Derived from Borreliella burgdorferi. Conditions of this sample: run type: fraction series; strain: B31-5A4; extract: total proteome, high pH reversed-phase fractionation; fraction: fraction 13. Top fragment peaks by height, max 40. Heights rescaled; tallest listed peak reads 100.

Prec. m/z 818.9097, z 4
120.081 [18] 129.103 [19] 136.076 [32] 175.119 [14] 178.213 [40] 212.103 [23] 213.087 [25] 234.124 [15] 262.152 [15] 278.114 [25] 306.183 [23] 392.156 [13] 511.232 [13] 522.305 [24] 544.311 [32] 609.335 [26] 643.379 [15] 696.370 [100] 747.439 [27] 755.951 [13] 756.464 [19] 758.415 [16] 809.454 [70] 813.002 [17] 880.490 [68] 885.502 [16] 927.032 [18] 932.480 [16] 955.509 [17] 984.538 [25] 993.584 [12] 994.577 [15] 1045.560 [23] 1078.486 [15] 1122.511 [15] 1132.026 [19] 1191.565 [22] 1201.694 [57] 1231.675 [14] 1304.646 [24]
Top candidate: no reliable match